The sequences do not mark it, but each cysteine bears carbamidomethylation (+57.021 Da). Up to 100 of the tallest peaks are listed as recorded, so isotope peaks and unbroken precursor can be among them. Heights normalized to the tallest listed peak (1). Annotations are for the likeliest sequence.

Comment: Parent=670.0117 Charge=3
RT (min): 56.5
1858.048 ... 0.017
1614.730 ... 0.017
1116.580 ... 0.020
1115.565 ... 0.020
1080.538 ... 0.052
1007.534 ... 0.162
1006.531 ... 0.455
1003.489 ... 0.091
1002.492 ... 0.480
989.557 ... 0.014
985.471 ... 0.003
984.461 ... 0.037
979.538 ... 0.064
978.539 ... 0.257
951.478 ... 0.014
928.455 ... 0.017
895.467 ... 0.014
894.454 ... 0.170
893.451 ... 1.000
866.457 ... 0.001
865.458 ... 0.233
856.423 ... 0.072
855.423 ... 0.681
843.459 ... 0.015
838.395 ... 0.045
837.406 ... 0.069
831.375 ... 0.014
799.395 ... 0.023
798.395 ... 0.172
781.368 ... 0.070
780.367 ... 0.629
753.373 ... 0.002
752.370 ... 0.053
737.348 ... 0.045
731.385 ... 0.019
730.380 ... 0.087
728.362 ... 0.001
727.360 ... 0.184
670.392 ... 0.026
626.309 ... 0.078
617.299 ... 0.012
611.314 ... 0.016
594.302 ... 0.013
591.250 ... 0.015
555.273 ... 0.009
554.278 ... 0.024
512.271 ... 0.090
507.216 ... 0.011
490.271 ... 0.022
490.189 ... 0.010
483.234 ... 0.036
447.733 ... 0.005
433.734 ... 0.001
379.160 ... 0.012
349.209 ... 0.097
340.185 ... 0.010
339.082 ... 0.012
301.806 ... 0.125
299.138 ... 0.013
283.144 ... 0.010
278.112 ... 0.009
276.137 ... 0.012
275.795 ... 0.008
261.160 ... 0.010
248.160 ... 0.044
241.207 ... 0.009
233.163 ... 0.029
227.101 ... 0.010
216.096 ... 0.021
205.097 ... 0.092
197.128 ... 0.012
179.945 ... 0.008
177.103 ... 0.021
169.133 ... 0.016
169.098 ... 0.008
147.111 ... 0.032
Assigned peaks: {"147.11": "y1 +K", "248.16": "y2 +T", "349.21": "y3 +T", "512.27": "y4 +Y", "626.31": "y5 +N", "727.36": "y6 +T", "798.40": "y7 +A", "855.42": "y8 +G", "1002.49": "y9 +F", "1115.57": "y10 +I", "483.23": "b3 +YYR", "554.28": "b4 +A", "780.37": "b6 +PE", "893.45": "b7 +L", "1006.53": "b8 +I", "837.41": "y8-H2O", "838.40": "y8-NH3", "984.46": "y9-H2O", "299.14": "a2", "752.37": "a6", "865.46": "a7", "978.54": "a8", "169.10": "internal AP", "177.10": "internal FG-CO", "205.10": "internal FG", "216.10": "internal TN", "227.10": "internal PE", "233.16": "internal IF-CO", "261.16": "internal IF", "278.11": "internal NY", "340.19": "internal PEL", "379.16": "internal TNY", "728.36": "y6 M+1", "753.37": "a6 M+1", "781.37": "b6 M+1", "799.40": "y7 M+1", "856.42": "y8 M+1", "866.46": "a7 M+1", "894.45": "b7 M+1", "979.54": "a8 M+1", "985.47": "y9-H2O M+1", "1003.49": "y9 M+1", "1007.53": "b8 M+1"}
Top hit: YYRAPELIFGATNYTTK (very strong, 99%)
Mods: none; Elemental formula: C94H138N22O27; Share of listed intensity explained: 89%; Cleavages seen: 13 of 16; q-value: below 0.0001; Organism: Sordaria macrospora; Measured neutral mass: 2007.013 Da; Order not fixed by the main ion series: Y1-R3, P5-E6

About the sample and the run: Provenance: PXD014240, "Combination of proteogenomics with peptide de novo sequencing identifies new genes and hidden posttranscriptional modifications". The sample was taken from Sordaria macrospora. The sample: strain: R19027 (wild type); genotype: wild type; genome: PRJNA391581; material: mycelium; time: 7 days; medium: BMM liquid medium; method: trypsin digestion, pH 8. Digestion of the proteins employed trypsin.